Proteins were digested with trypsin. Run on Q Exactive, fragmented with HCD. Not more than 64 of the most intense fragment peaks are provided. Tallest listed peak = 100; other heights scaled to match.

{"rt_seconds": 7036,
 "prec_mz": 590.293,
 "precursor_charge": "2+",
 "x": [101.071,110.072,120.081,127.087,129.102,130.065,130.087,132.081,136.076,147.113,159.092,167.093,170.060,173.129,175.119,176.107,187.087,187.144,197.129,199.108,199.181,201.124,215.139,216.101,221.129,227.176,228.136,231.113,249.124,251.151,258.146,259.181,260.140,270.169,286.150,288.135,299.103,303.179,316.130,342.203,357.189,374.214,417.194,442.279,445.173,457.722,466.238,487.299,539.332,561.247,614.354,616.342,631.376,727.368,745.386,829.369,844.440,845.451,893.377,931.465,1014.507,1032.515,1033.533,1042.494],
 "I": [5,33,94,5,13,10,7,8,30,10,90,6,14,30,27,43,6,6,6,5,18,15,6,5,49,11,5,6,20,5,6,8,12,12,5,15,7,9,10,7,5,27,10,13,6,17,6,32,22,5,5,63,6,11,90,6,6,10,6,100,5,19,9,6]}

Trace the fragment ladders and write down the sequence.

The neutral mass of the precursor (m/z 590.293, 2+) is 1178.571 Da.

In the y series, reading runs from the C-terminus and begins at water plus a proton (19.018):
y1 175.119: +156.101 = R
y2 303.179: +128.060 = Q
y3 374.214: +71.035 = A
y4 487.299: +113.085 = L/I
y5 616.342: +129.043 = E
y6 745.386: +129.044 = E
y7 931.465: +186.079 = W
y8 1032.515: +101.050 = T
MH+ exceeds the last y ion by 147.06, corresponding to F

The peptide in the match is FTWEEIAQR, at 1178.572 Da by calculation. The masses do not tell L from I, so that choice is not read from the ladders.

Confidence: high, 99%
Interpreted peaks: 931.465: y7, 120.081: Imm-F, 159.092: Imm-W, 745.386: y6, 616.342: y5, 221.129: a2, 487.299: y4, 175.119: y1, 374.214: y3, 249.124: b2, 1032.515: y8, 457.722: y7-NH3(2+), 288.135: internal TW, 260.140: internal TW-CO, 727.368: y6-H2O, 316.130: internal WE, 417.194: b3-H2O, 303.179: y2, 231.113: b2-H2O, 445.173: internal WEE, 466.238: y7(2+), 357.189: y3-NH3, 286.150: y2-NH3, 101.071: Imm-Q, 1014.507: y8-H2O